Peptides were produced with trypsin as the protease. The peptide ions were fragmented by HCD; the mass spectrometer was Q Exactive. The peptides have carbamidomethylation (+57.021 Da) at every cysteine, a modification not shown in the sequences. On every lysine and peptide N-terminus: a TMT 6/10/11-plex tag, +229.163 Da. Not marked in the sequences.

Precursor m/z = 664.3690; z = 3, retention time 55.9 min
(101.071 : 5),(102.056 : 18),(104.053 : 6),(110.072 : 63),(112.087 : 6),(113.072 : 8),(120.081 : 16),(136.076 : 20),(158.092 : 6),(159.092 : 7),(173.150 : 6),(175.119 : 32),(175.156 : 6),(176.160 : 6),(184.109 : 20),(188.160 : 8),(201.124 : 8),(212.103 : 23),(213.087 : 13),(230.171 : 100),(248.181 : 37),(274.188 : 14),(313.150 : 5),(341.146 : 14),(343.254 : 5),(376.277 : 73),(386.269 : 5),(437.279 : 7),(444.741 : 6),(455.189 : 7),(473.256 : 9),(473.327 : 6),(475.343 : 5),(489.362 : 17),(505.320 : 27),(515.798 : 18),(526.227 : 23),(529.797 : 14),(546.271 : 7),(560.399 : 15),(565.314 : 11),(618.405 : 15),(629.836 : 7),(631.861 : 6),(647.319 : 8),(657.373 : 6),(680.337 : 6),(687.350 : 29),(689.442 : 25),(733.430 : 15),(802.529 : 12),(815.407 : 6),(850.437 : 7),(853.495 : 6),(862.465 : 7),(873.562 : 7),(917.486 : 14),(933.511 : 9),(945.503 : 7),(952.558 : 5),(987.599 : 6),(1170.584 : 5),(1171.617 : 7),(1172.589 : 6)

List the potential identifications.
RPFEEGLAEDIEK
P(correct): 99%
Other candidates: none

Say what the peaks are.
376.277: y1+ +K, 505.320: y2+ +E, 618.405: y3+ +I, 733.430: y4+ +D, 862.465: y5+ +E, 933.511: y6+ +A, 386.269: b1+ +R, 444.741: b5++, 945.503: b6+ +G, 473.256: b6++, 529.797: b7++ +L, 565.314: b8++ +A, 629.836: b9++ +E, 687.350: b10++ +D, 102.056: immonium E, 112.087: immonium R-NH3, 120.081: immonium F, 230.171: cleaved tag

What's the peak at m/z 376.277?
The m/z 376.277 peak is y1+, meaning the last residue (K), charge 1+.